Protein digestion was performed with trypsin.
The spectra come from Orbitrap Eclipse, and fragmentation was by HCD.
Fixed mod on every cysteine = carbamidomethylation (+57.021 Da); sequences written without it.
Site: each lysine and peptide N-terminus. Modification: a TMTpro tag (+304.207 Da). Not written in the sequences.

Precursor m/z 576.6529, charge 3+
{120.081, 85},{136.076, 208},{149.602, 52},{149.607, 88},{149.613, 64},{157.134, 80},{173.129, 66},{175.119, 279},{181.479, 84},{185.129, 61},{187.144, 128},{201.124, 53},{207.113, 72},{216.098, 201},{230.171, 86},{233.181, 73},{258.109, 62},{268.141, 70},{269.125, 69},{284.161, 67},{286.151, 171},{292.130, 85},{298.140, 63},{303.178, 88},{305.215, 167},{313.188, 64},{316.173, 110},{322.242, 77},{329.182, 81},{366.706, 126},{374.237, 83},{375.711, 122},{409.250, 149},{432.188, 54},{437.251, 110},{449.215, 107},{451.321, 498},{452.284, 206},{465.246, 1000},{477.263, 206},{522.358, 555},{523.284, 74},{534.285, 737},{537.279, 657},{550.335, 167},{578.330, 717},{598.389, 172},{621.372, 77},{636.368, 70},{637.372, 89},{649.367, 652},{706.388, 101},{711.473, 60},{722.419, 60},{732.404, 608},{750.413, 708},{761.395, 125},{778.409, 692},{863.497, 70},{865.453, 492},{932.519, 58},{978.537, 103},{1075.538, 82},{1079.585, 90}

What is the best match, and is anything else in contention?
- CLATLSQIAYQR (firm, 99%)

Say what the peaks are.
175.12 is y1, 303.18 is y2, 537.28 is y4, 865.45 is y7, 978.54 is y8, 1079.59 is y9, 465.25 is b1, 578.33 is b2, 649.37 is b3, 750.41 is b4, 863.50 is b5, 286.15 is y2-NH3, 449.22 is y3-NH3, 761.40 is y6-NH3, 732.40 is b4-H2O, 932.52 is b6-H2O, 437.25 is a1, 550.34 is a2, 621.37 is a3, 722.42 is a4, 157.13 is int(LA-CO), 173.13 is int(LS-CO), 185.13 is int(LA), 201.12 is int(LS), 216.10 is int(SQ), 292.13 is int(YQ), 313.19 is int(QIA), 329.18 is int(LSQ), 136.08 is Y immonium, 305.22 is intact tag